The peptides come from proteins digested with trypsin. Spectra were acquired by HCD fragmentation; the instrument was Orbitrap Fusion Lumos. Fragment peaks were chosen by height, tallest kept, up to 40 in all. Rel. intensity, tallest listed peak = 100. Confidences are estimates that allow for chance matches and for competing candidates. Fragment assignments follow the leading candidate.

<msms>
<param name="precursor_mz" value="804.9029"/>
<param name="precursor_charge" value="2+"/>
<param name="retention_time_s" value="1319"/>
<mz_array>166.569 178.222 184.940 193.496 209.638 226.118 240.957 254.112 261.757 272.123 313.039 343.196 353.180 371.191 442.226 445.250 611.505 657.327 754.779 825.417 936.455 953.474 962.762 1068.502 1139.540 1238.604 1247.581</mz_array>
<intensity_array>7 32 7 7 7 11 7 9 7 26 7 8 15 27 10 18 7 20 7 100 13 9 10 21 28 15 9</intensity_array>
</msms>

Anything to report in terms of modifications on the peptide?
No reportable modification.

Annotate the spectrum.
445.250: y5, 657.327: y7 +PD, 825.417: y9 +PA, 953.474: y10 +Q, 1068.502: y11 +D, 1139.540: y12 +A, 1238.604: y13 +V, 272.123: b3 +EAA, 371.191: b4 +V, 936.455: y10-NH3, 254.112: b3-H2O, 353.180: b4-H2O, 343.196: a4, 226.118: int. QP

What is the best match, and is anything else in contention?
EAAVVADQPAPDAGAAR (near certain, 99%)

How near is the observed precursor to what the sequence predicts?
The expected m/z is 804.9025, making the error +0.6 ppm.

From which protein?
Transmembrane protein (MSMEI_0917, I7FXB8), residues 116 to 132.